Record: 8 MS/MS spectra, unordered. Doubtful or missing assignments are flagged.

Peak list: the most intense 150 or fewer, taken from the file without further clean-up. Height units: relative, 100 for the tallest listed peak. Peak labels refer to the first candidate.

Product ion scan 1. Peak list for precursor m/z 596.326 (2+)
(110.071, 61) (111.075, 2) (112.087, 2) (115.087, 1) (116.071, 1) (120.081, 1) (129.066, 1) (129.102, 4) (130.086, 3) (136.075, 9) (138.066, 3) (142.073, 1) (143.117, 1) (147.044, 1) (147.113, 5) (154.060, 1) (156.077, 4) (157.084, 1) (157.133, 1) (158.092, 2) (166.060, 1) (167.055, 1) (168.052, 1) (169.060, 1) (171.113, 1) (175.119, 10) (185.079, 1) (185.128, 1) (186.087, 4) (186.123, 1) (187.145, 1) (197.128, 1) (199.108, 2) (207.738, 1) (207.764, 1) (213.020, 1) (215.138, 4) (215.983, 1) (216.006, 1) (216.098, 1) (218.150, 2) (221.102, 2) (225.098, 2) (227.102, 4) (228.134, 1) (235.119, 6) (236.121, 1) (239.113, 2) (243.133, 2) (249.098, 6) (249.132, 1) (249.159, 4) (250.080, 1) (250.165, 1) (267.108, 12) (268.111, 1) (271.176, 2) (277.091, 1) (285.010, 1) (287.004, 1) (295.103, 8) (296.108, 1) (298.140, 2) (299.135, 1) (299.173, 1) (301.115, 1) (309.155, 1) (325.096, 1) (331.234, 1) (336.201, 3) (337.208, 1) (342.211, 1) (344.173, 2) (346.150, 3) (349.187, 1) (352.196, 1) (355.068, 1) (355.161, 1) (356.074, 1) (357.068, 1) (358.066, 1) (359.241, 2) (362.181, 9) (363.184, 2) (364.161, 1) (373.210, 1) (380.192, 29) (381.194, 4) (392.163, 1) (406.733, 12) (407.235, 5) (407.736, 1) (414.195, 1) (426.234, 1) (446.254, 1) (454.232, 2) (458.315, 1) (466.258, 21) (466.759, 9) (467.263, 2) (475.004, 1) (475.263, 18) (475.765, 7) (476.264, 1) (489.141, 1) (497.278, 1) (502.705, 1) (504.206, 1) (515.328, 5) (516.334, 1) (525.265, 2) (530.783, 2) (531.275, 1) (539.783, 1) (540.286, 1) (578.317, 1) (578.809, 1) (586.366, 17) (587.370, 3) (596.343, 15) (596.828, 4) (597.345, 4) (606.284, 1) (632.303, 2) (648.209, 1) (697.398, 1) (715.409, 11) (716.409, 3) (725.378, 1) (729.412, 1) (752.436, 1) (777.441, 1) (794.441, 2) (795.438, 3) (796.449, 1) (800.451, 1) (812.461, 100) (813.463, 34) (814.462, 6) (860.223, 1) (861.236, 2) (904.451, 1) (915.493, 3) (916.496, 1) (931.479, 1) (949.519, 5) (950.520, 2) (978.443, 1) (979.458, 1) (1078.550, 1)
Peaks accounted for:
- y1, 175.119
- y3, 359.241
- y5, 515.328
- y6, 586.366
- y7, 715.409
- y8, 812.461
- y8²⁺, 406.733
- y9, 949.519
- y9²⁺, 475.263
- y10²⁺, 539.783
- b2, 243.133
- b3, 380.192
- b5, 606.284
- b9, 904.451
- y1-NH3, 158.092
- y2-NH3, 271.176
- y3-NH3, 342.211
- y7-H2O, 697.398
- y8-NH3, 795.438
- y9-H2O²⁺, 466.258
- y10-H2O²⁺, 530.783
- y10-NH3²⁺, 531.275
- b3-H2O, 362.181
- a2, 215.138
- a3, 352.196
- internal AG, 129.066
- internal VA-CO, 143.117
- internal AL-CO, 157.133
- internal VA, 171.113
- internal AL, 185.128
- internal PE-CO, 199.108
- internal PE, 227.102
- internal AGV, 228.134
- internal HP, 235.119
- internal EH-CO, 239.113
- internal EH-H2O, 249.098
- internal EH, 267.108
- internal PEA, 298.140
- internal AGVA, 299.173
- internal EHP-H2O, 346.150
- internal PEAG, 355.161
- internal EHP, 364.161
- internal PEAGV, 454.232
- internal PEAGVA, 525.265
- imm H, 110.071
- imm R-NH3, 112.087
- imm H iso1, 111.075
- internal HP iso1, 236.121
- internal EH iso1, 268.111
- b3-H2O iso1, 363.184
- b3 iso1, 381.194
- y8²⁺ iso1, 407.235
- y8²⁺ iso2, 407.736
- y9-H2O²⁺ iso1, 466.759
- y9-H2O²⁺ iso2, 467.263
- y9²⁺ iso1, 475.765
- y9²⁺ iso2, 476.264
- y5 iso1, 516.334
- y10²⁺ iso1, 540.286
- y6 iso1, 587.370
- y7 iso1, 716.409
- y8-NH3 iso1, 796.449
- y8 iso1, 813.463
- y8 iso2, 814.462
- y9 iso1, 950.520
ID: IEHPEAGVALR
Probability: 99%
Explained intensity: 77%
Order taken from the database: G7-V8

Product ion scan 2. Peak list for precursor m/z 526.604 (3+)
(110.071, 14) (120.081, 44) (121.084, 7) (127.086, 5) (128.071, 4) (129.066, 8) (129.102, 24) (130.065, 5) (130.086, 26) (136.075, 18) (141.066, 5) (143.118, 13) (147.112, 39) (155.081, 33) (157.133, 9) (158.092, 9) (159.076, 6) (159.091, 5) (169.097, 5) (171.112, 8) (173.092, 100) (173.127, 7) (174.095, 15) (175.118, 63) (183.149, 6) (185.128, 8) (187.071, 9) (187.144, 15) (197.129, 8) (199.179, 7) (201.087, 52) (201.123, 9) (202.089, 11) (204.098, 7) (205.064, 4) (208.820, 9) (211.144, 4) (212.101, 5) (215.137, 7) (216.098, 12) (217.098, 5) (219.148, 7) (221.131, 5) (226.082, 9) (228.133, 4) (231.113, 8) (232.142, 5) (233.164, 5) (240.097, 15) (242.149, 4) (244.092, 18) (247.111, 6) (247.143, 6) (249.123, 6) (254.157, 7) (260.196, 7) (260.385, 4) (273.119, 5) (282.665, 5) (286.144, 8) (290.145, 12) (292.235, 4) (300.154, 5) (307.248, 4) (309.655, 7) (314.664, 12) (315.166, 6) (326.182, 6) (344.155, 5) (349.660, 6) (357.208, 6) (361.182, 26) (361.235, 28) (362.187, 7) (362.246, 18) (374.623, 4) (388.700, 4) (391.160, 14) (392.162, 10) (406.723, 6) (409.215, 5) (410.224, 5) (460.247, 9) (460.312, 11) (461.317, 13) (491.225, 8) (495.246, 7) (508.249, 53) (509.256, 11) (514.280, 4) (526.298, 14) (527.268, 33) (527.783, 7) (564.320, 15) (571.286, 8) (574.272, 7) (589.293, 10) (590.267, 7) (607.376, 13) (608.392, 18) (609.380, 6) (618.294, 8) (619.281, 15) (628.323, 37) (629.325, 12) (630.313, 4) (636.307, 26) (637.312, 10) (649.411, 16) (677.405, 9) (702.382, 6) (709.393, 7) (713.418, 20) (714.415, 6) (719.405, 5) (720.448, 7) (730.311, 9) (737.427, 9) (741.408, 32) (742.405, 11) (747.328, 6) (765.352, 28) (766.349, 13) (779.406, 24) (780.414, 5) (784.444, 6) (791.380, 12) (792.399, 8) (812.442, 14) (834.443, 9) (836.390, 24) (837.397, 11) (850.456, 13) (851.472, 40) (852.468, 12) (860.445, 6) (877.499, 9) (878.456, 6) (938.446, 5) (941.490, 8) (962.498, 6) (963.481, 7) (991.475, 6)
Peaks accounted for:
- y1, 175.118
- y2, 290.145
- y3, 361.182
- y4, 508.249
- y5, 636.307
- y6, 765.352
- y7, 836.390
- b2, 254.157
- b4, 514.280
- b6, 628.323
- b6²⁺, 314.664
- b7, 741.408
- b8, 812.442
- b8²⁺, 406.723
- b9, 941.490
- y1-NH3, 158.092
- y2-NH3, 273.119
- y3-NH3, 344.155
- y4-NH3, 491.225
- y5-H2O, 618.294
- y5-NH3, 619.281
- y5-H2O²⁺, 309.655
- y6-H2O, 747.328
- b6-CH4SO, 564.320
- b7-CH4SO, 677.405
- a8, 784.444
- internal GGI, 228.133
- internal GIA, 242.149
- imm F, 120.081
- imm F iso1, 121.084
- b6²⁺ iso1, 315.166
- y3 iso1, 362.187
- y4 iso1, 509.256
- b6 iso1, 629.325
- y5 iso1, 637.312
- b7 iso1, 742.405
- y6 iso1, 766.349
- y7 iso1, 837.397
ID: RPLM(+15.99)GGIAEQFADR at M+1
Probability: 98%
Explained intensity: 33%
Order taken from the database: R1-P2, L3-M4

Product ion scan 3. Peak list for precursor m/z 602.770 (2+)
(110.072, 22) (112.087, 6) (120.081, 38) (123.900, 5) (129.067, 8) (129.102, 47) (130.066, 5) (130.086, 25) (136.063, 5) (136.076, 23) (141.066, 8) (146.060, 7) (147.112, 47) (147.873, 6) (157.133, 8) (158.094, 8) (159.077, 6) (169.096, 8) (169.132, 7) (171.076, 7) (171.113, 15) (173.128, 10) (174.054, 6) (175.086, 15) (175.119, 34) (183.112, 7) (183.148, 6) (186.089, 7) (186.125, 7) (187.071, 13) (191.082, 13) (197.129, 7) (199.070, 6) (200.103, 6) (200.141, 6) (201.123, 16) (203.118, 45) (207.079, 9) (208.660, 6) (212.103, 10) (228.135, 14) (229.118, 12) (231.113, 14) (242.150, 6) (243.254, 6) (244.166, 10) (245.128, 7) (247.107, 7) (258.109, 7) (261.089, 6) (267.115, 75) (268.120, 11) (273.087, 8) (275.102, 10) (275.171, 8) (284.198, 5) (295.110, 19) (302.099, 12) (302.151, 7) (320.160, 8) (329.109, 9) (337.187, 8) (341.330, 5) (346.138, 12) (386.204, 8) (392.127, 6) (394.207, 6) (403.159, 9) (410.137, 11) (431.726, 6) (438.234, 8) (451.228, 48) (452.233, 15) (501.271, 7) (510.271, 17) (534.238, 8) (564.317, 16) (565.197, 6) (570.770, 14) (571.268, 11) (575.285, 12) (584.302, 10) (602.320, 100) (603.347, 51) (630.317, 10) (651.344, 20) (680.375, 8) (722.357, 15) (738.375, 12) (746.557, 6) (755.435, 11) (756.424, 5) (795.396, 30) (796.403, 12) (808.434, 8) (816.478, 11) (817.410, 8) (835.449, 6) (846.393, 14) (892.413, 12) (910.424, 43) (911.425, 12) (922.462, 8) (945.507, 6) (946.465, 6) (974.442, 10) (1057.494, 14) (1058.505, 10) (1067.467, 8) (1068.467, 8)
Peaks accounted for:
- y1, 147.112
- y2, 337.187
- y3, 394.207
- y4, 451.228
- y5, 564.317
- y6, 651.344
- y7, 738.375
- y8, 795.396
- y9, 910.424
- y10, 1057.494
- b2, 295.110
- b3, 410.137
- y1-H2O, 129.102
- y1-NH3, 130.086
- y2-NH3, 320.160
- y9-H2O, 892.413
- b2-CH4SO, 231.113
- b3-CH4SO, 346.138
- b3-H2O, 392.127
- b4-CH4SO, 403.159
- a2, 267.115
- precursor-CH4SO²⁺, 570.770
- internal IGG, 228.135
- imm F, 120.081
- a2 iso1, 268.120
- y4 iso1, 452.233
- precursor-CH4SO²⁺ iso1, 571.268
- y8 iso1, 796.403
- y9 iso1, 911.425
- y10 iso1, 1058.505
ID: M(+15.99)FDGSSIGGW(+3.99)K
Probability: 90%
Explained intensity: 41%
Order taken from the database: none

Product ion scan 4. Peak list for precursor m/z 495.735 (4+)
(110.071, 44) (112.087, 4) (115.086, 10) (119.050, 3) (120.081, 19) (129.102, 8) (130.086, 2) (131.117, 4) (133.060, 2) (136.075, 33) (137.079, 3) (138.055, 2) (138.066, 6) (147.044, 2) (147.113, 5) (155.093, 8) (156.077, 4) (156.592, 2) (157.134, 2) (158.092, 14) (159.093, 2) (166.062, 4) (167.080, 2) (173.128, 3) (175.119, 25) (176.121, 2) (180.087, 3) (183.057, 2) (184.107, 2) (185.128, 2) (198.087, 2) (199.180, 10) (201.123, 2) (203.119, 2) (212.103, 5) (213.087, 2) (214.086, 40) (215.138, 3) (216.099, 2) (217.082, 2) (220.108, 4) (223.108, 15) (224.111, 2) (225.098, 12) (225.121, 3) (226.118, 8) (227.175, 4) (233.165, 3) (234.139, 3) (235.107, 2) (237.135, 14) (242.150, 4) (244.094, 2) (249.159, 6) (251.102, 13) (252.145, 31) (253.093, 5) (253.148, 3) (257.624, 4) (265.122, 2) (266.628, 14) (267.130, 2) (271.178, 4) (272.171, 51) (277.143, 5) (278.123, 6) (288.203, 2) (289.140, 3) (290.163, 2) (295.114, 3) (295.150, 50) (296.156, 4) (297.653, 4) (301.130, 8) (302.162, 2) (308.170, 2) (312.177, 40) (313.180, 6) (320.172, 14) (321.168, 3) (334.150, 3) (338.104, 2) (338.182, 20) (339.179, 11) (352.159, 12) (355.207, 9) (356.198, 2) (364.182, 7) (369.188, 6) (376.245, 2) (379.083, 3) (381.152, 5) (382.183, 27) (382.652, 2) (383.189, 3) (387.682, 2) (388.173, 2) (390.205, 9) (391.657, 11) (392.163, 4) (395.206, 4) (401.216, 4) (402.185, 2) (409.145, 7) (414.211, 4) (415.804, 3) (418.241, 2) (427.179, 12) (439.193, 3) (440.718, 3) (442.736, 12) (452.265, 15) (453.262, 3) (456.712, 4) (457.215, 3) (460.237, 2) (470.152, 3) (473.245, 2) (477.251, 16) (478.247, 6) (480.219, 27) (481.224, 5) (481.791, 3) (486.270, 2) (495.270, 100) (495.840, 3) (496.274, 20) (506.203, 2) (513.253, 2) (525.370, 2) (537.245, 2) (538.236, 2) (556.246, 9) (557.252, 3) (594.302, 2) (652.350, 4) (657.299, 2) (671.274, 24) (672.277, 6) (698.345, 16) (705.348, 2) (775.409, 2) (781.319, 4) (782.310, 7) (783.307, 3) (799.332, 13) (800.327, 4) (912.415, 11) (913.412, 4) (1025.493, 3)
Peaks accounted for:
- y1, 175.119
- y2, 312.177
- y2²⁺, 156.592
- y4, 556.246
- y5, 671.274
- y6, 799.332
- y7, 912.415
- y7²⁺, 456.712
- y8, 1025.493
- y8²⁺, 513.253
- b2, 237.135
- b3, 352.159
- b4, 480.219
- b5²⁺, 289.140
- y1-NH3, 158.092
- y2-NH3, 295.150
- y4-H2O, 538.236
- y6-H2O, 781.319
- y6-NH3, 782.310
- y6-NH3²⁺, 391.657
- b3-H2O, 334.150
- b7-H2O²⁺, 387.682
- b7-NH3²⁺, 388.173
- internal HDQ, 381.152
- imm H, 110.071
- imm R-NH3, 112.087
- imm Y, 136.075
- imm Y iso1, 137.079
- y1 iso1, 176.121
- y2-NH3 iso1, 296.156
- y2 iso1, 313.180
- y7²⁺ iso1, 457.215
- b4 iso1, 481.224
- y4 iso1, 557.252
- y5 iso1, 672.277
- y6-NH3 iso1, 783.307
- y7 iso1, 913.412
ID: VHDQPQSYILQN(+0.98)EDHR
Probability: 99%
Explained intensity: 34%
Order taken from the database: V1-H2, Q6-Y8, E13-D14

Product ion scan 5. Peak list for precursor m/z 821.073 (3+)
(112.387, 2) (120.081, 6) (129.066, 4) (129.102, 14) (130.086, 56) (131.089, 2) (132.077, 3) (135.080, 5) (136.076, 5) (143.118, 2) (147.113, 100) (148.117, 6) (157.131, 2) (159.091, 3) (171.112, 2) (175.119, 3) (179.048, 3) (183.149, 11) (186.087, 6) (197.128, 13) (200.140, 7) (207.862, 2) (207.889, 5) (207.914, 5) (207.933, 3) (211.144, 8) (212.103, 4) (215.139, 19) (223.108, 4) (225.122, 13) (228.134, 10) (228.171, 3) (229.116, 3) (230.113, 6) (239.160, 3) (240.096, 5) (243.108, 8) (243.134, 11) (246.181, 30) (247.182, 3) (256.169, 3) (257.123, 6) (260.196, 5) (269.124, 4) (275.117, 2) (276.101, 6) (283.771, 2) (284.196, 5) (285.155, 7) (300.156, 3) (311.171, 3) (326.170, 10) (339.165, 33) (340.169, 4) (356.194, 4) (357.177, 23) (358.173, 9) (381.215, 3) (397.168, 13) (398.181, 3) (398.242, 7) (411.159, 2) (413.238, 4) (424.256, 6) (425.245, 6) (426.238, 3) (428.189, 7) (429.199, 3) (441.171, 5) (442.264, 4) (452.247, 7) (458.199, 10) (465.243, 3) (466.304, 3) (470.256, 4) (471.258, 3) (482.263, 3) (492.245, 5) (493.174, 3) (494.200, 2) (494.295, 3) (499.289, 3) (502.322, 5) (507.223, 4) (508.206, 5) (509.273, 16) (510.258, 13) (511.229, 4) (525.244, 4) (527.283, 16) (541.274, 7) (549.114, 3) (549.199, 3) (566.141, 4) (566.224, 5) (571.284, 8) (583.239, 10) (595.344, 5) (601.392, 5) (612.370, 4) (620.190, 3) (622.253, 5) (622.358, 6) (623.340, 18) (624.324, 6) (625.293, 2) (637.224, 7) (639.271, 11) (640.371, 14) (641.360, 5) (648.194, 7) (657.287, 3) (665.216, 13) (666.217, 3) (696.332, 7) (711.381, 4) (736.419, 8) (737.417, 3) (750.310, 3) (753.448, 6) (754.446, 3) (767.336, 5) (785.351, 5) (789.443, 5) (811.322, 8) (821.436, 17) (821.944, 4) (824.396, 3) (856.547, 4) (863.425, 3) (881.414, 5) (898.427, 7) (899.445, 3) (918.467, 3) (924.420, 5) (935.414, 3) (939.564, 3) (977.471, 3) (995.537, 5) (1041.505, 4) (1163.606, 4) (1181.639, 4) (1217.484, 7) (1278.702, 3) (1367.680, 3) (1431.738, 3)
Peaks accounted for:
- y1, 147.113
- y2, 246.181
- y3, 397.168
- y4, 525.244
- y5, 639.271
- y7, 811.322
- y8, 924.420
- b2, 243.134
- b3, 357.177
- b4, 470.256
- b5, 527.283
- b6, 640.371
- b7, 753.448
- b10, 995.537
- y1-H2O, 129.102
- y1-NH3, 130.086
- y2-H2O, 228.171
- y4-H2O, 507.223
- y4-NH3, 508.206
- y5-NH3, 622.253
- b2-H2O, 225.122
- b3-H2O, 339.165
- b4-H2O, 452.247
- b5-H2O, 509.273
- b5-NH3, 510.258
- b6-H2O, 622.358
- b6-NH3, 623.340
- b7-NH3, 736.419
- b12-NH3, 1163.606
- a2, 215.139
- a4, 442.264
- a5, 499.289
- a6, 612.370
- internal LG-CO, 143.118
- internal LG, 171.112
- internal GQ, 186.087
- internal LN-CO, 200.140
- internal TQ-H2O, 212.103
- internal LN, 228.134
- internal TQ, 230.113
- internal QN, 243.108
- internal QQ, 257.123
- internal LGI, 284.196
- internal NLG, 285.155
- internal LGGQ, 356.194
- internal TQQ, 358.173
- internal LNLG, 398.242
- internal TQQI, 471.258
- internal NQC(+47.98)V, 493.174
- y1-NH3 iso1, 131.089
- y1 iso1, 148.117
- y2 iso1, 247.182
- b3-H2O iso1, 340.169
- b7-NH3 iso1, 737.417
- b7 iso1, 754.446
ID: ELNLGILGGQNATQQIGDNQC(+47.98)VK
Probability: 90%
Explained intensity: 58%
Order taken from the database: E1-L2, G8-Q10, N11-Q15, G17-D18

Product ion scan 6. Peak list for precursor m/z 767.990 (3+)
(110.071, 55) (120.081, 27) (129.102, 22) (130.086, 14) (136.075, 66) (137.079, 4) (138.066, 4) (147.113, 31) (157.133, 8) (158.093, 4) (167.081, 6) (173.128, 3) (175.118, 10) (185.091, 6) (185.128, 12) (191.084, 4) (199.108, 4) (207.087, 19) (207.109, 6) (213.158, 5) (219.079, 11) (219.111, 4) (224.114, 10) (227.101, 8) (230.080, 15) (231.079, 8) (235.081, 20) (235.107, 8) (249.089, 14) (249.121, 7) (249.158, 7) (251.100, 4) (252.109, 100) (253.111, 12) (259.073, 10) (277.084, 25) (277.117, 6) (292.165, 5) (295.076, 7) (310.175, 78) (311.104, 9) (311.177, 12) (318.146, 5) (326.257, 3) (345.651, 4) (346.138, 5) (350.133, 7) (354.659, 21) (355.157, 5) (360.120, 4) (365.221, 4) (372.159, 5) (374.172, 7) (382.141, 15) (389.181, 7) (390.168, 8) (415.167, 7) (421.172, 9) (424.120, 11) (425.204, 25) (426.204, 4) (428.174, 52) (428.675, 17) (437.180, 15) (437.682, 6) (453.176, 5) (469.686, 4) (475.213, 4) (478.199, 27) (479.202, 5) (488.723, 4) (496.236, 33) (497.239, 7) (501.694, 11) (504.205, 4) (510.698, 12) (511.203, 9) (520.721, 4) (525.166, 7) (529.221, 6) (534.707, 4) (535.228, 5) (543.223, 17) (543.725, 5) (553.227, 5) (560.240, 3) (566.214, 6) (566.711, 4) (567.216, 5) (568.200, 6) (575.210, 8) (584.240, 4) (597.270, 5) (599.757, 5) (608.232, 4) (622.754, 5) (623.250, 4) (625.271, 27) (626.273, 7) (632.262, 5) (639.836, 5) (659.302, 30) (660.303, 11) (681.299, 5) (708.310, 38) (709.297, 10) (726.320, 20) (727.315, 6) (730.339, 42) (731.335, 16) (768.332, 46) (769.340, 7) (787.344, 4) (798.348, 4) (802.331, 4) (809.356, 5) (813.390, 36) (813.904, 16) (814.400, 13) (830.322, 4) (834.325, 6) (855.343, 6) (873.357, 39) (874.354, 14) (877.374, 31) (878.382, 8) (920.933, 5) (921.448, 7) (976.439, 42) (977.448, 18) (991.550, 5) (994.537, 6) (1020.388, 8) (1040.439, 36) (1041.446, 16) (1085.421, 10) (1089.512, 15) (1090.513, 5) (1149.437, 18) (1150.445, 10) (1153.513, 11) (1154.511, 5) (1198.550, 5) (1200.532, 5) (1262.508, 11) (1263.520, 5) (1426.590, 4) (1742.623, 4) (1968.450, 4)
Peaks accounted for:
- y1, 147.113
- y2, 310.175
- y3, 425.204
- y4, 496.236
- y5, 659.302
- y6, 730.339
- y7, 877.374
- y8, 1040.439
- y8²⁺, 520.721
- y9, 1153.513
- b2, 252.109
- b4, 478.199
- b5, 625.271
- b6, 726.320
- b8, 1020.388
- b8²⁺, 510.698
- b9, 1149.437
- b10, 1262.508
- y1-H2O, 129.102
- y1-NH3, 130.086
- y2-H2O, 292.165
- y8-CH4SO, 976.439
- y8-CH4SO²⁺, 488.723
- b2-NH3, 235.081
- b6-H2O, 708.310
- b6-NH3, 709.297
- b6-H2O²⁺, 354.659
- b8-H2O²⁺, 501.694
- b9-H2O²⁺, 566.214
- b10-H2O²⁺, 622.754
- a2, 224.114
- internal M(+15.99)A-CO, 191.084
- internal PE-CO, 199.108
- internal M(+15.99)A, 219.079
- internal PE, 227.101
- internal AY, 235.107
- internal FT, 249.121
- internal EF, 277.117
- internal MM(+31.99), 295.076
- internal YM(+15.99), 311.104
- internal YAD, 350.133
- internal PEF, 374.172
- internal YM(+15.99)A, 382.141
- internal AYAD, 421.172
- internal MM(+31.99)E, 424.120
- internal M(+15.99)AYA, 453.176
- internal TMM(+31.99)E, 525.166
- imm H, 110.071
- imm F, 120.081
- imm Y, 136.075
- imm Y iso1, 137.079
- b2 iso1, 253.111
- y2 iso1, 311.177
- b6-H2O²⁺ iso1, 355.157
- y3 iso1, 426.204
- b4 iso1, 479.202
- y4 iso1, 497.239
- b8²⁺ iso1, 511.203
- b9-H2O²⁺ iso1, 566.711
- b9-H2O²⁺ iso2, 567.216
- b10-H2O²⁺ iso1, 623.250
- b5 iso1, 626.273
- y5 iso1, 660.303
- y7 iso1, 878.382
- y8-CH4SO iso1, 977.448
- y8 iso1, 1041.446
- b9 iso1, 1150.445
- y9 iso1, 1154.511
- b10 iso1, 1263.520
ID: HNPEFTMM(+31.99)ELYM(+15.99)AYADYK
Probability: 65%
Next best: HNPEFTM(+31.99)MELYM(+15.99)AYADYK - 25%

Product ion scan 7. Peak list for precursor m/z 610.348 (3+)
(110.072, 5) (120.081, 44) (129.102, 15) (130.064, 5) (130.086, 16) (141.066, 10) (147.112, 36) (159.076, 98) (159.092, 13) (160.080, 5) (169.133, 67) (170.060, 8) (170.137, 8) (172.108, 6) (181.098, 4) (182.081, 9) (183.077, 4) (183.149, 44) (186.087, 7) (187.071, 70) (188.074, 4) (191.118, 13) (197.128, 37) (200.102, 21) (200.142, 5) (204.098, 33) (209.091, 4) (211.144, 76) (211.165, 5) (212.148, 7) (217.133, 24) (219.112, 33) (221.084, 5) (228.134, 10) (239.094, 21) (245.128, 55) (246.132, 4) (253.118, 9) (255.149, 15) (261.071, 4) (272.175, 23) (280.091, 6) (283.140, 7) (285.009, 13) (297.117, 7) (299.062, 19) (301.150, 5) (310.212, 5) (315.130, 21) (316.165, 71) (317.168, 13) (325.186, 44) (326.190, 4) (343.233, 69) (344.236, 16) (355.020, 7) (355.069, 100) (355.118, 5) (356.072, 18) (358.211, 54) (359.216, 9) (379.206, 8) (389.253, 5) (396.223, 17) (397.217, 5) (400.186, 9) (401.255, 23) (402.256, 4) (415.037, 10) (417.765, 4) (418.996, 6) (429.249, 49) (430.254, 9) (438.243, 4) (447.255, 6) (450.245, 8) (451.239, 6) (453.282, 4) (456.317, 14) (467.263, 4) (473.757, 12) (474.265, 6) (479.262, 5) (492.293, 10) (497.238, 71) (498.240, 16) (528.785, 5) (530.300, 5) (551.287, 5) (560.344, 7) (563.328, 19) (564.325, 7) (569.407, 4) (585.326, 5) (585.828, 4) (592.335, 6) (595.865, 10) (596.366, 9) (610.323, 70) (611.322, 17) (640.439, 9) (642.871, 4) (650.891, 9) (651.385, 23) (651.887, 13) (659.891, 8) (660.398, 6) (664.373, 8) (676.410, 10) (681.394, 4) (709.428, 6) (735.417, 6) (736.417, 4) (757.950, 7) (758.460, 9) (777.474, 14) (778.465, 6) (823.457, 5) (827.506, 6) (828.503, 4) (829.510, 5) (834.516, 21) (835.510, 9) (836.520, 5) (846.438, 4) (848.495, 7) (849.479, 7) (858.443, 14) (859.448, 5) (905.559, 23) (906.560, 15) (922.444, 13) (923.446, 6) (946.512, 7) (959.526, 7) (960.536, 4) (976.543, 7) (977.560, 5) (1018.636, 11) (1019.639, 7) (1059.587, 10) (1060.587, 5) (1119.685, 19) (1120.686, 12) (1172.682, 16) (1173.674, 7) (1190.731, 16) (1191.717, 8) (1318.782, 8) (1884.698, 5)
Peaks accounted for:
- y1, 147.112
- y3, 343.233
- y4, 456.317
- y5, 569.407
- y6, 640.439
- y7²⁺, 389.253
- y8, 834.516
- y8²⁺, 417.765
- y9, 905.559
- y9²⁺, 453.282
- y10, 1018.636
- y11, 1119.685
- y11²⁺, 560.344
- y12, 1190.731
- y12²⁺, 595.865
- y13, 1318.782
- y13²⁺, 659.891
- y14²⁺, 709.428
- y15²⁺, 757.950
- b2, 187.071
- b3, 315.130
- y1-H2O, 129.102
- y1-NH3, 130.086
- y13-H2O²⁺, 650.891
- y13-NH3²⁺, 651.385
- y17-H2O²⁺, 848.495
- b3-H2O, 297.117
- a2, 159.076
- internal QAT-H2O, 283.140
- internal QAT, 301.150
- internal LPV, 310.212
- internal QPV, 325.186
- internal LAGH, 379.206
- internal AQPV, 396.223
- imm H, 110.072
- a2 iso1, 160.080
- b2 iso1, 188.074
- internal QPV iso1, 326.190
- y3 iso1, 344.236
- y12²⁺ iso1, 596.366
- y13-NH3²⁺ iso1, 651.887
- y13²⁺ iso1, 660.398
- y9 iso1, 906.560
- y10 iso1, 1019.639
- y11 iso1, 1120.686
ID: DAQPVQATLAGHALLPVK
Probability: 99%
Explained intensity: 31%
Order taken from the database: D1-A2, P16-V17

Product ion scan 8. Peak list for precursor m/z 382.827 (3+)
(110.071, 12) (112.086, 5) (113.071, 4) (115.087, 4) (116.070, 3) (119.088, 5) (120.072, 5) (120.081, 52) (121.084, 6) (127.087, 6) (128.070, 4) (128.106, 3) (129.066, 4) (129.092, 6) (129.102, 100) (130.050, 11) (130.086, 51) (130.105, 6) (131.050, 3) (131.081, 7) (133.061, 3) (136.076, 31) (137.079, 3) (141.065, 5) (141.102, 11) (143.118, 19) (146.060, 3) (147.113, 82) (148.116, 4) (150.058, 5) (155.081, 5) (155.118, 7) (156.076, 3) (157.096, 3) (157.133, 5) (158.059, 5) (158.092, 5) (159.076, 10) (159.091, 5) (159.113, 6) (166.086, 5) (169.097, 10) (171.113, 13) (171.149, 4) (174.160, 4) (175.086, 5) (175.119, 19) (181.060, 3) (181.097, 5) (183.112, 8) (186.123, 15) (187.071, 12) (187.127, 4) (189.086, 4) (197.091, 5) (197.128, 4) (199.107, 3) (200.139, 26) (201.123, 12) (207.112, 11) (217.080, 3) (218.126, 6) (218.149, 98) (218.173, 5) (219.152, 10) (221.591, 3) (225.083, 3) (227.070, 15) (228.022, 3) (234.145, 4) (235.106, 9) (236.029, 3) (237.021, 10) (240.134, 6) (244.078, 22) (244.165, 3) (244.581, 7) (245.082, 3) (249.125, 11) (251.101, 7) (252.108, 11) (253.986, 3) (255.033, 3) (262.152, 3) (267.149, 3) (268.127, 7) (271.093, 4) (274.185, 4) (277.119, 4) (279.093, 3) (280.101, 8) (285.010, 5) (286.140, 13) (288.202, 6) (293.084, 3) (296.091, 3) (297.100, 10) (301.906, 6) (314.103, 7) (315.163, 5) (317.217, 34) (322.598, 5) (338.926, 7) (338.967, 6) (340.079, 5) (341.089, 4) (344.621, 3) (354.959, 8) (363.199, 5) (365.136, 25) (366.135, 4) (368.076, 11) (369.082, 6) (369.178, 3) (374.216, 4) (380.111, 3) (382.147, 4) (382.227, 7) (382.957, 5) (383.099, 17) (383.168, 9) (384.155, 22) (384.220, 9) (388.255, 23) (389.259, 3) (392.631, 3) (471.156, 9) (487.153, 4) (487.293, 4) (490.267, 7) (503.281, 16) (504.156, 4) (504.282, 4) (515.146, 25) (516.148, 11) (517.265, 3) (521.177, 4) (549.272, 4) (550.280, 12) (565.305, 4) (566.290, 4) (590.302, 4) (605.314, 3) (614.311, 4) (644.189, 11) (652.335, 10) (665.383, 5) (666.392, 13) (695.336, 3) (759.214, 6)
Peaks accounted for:
- y1, 147.113
- y2, 218.149
- y3, 317.217
- y3²⁺, 159.113
- y4, 388.255
- y5, 503.281
- b2, 200.139
- b3, 368.076
- b4, 515.146
- b5, 644.189
- b5²⁺, 322.598
- b6, 759.214
- b6²⁺, 380.111
- y1-H2O, 129.102
- y1-NH3, 130.086
- y2-NH3, 201.123
- y6-H2O, 614.311
- b2-NH3, 183.112
- a3, 340.079
- a4, 487.153
- internal DAV, 286.140
- imm F, 120.081
- imm F iso1, 121.084
- y1-H2O iso1, 130.105
- y1 iso1, 148.116
- y2 iso1, 219.152
- b3 iso1, 369.082
- y4 iso1, 389.259
- y5 iso1, 504.282
- b4 iso1, 516.148
ID: AKDFEDAVAK with an iron(III) ion in place of three protons (+52.911 Da) (unlocalised)
Probability: 90%

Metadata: The proteins underwent trypsin digestion. MS instrument: Q Exactive | fragmentation: HCD.